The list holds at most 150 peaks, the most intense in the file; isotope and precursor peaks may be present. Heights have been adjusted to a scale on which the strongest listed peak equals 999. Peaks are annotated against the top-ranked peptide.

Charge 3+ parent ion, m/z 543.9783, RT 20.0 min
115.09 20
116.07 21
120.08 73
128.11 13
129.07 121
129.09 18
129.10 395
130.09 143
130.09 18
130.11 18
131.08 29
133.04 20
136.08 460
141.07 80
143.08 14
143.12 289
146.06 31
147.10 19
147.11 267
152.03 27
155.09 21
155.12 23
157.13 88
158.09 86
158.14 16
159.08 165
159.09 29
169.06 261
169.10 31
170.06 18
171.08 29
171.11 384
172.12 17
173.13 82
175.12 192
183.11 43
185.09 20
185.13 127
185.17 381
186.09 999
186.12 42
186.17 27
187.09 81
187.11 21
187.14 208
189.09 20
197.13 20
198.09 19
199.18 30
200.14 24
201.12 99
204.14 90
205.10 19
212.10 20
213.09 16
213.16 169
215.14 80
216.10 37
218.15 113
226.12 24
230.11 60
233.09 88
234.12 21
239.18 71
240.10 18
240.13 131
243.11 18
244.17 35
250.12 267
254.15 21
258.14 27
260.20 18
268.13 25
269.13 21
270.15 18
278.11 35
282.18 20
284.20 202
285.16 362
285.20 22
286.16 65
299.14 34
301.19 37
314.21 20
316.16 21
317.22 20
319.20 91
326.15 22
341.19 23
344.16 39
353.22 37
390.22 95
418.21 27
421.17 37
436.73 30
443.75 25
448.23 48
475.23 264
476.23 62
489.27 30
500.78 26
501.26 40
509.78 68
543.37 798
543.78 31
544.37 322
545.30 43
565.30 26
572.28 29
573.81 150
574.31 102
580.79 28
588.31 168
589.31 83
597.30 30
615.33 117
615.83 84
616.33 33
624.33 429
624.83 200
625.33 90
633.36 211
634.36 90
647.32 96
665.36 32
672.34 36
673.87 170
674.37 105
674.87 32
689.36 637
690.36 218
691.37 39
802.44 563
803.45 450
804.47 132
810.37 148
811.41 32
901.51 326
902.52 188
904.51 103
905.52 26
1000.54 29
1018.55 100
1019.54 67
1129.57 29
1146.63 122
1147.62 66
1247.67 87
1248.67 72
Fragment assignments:
147.11 → y1 +K
218.15 → y2 +A
319.20 → y3 +T
633.36 → y6 +GKE
904.51 → y9 +TGI
1018.55 → y10 +N
509.78 → y10^2
573.81 → y12^2 +GA
1247.67 → y13 +T
624.33 → y13^2
673.87 → y14^2 +V
171.11 → b2 +VA
284.20 → b3 +I
129.10 → y1-H2O
130.09 → y1-NH3
200.14 → y2-H2O
201.12 → y2-NH3
301.19 → y3-H2O
443.75 → y9-H2O^2
1000.54 → y10-H2O
565.30 → y12-NH3^2
615.33 → y13-H2O^2
665.36 → y14-NH3^2
143.12 → a2
212.10 → int. TGA-H2O
230.11 → int. TGA
240.13 → int. VTG-H2O
243.11 → int. GAN
258.14 → int. VTG
314.21 → int. IVT
344.16 → int. TGAN
130.11 → y1-H2O isotope
172.12 → b2 isotope
285.20 → b3 isotope
574.31 → y12^2 isotope
624.83 → y13^2 isotope
625.33 → y13^2 2nd isotope
674.37 → y14^2 isotope
674.87 → y14^2 2nd isotope
905.52 → y9 isotope
1248.67 → y13 isotope
Interpretation: VAIVTGANTGIGKETAK, probability 99%
Mods: none
Elemental formula: C70H124N20O24
Mass error: +2.0 ppm
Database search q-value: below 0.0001
Protein's organism: Mus musculus
Precursor neutral mass: 1628.913 Da
Stretches of unproven order: V1-A2, G6-A7, T9-I11, G12-E14

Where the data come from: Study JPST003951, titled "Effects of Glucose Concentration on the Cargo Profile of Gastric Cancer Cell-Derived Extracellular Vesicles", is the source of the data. The biological material was derived from Mus musculus. Sample details: strain: GAN-KP gastric cancer cells; material: extracellular vesicles from conditioned medium. The digest was prepared with trypsin. Analysis was carried out on Q Exactive.